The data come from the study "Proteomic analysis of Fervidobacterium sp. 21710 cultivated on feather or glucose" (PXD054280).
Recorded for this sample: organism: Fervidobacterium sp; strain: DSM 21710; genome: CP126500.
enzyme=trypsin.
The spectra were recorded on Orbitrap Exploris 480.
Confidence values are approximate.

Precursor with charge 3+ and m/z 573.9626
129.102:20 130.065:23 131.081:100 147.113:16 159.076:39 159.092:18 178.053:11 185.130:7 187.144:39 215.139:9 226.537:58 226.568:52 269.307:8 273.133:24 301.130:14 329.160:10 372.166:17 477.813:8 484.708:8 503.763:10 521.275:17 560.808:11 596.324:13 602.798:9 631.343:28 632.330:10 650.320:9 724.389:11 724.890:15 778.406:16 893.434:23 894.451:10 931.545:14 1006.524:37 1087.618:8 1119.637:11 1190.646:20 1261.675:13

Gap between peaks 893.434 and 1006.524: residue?
Gap 113.090: leucine or isoleucine (L/I), residue mass 113.084.

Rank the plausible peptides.
SANWAAILDKETC[+57.0215]IK (very high)

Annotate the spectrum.
147.11 y1
521.28 y4
650.32 y5
778.41 y6
893.43 y7
1006.52 y8
503.76 y8 2+
1190.65 y10
1261.68 y11
631.34 y11 2+
724.39 y12 2+
159.08 b2
129.10 y1-H2O
131.08 a2
185.13 int AI
273.13 int NW-CO
301.13 int NW
329.16 int WAA
372.17 int ANW
159.09 W immonium
724.89 y12 2+ isotope

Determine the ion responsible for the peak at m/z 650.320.
mz=650.320; ion=y5; description=the last 5 residues (ETCIK), charge 1+

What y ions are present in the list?
y1, y4, y5, y6, y7, y8, y10, y11 and y12.